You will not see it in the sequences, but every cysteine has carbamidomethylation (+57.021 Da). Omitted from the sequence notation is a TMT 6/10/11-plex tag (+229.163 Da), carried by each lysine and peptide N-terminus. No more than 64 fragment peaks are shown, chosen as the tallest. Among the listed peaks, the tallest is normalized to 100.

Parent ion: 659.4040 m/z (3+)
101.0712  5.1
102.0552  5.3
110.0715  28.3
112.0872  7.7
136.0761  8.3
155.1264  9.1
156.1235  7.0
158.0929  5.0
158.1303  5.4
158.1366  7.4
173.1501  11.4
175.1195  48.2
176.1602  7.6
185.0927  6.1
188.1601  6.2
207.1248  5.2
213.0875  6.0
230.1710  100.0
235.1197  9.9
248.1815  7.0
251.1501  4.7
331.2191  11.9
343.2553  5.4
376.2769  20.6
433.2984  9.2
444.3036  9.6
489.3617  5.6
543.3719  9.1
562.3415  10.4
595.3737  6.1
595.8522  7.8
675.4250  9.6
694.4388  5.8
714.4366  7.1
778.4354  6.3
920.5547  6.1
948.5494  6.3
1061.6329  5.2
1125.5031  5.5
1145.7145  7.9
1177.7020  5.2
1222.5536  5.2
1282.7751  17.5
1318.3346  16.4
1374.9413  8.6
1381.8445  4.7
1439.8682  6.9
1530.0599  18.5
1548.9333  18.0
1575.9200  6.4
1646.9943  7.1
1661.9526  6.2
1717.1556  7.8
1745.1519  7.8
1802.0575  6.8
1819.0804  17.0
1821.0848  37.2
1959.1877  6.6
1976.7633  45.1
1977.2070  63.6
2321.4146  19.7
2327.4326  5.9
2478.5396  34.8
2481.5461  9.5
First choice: TLVMNKHVGHLLR (prob. 99%)
Modified residues: only the fixed ones
Elemental formula: C83[13C]8H156N24[15N]2O20S
Precursor mass error: -0.9 ppm
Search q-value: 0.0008
Protein match: Glutathione synthetase (GSS, P48637)
Position in protein: 438-450
Precursor neutral mass: 1975.190 Da
Order not shown by the fragments: M4-K6, G9-H10
Ion assignments: 110.0715 = H immonium, 112.0872 = R-NH3 immonium, 158.0929 = y1-NH3, 175.1195 = y1, 230.1710 = cleaved tag, 331.2191 = b1, 444.3036 = b2, 543.3719 = b3, 595.3737 = y5, 694.4388 = y6, 1145.7145 = b6, 1282.7751 = b7, 1381.8445 = b8, 1575.9200 = b10

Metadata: The analysed material came from Homo sapiens. Sample details: strain: iPSC line with NKX2-1 GFP and SFTPC tdTomato reporters; material: iPSC-derived alveolar epithelial type 2 cells; genotype: doxycycline-inducible KRAS G12D in AAVS1; extract: whole proteome; tmt mix: doxycycline vs vehicle. The digesting enzyme was trypsin. Instrument | Q Exactive HF-X. Peaks come from MaxQuant's processed lists, in which most multiply charged fragments are given as 1+.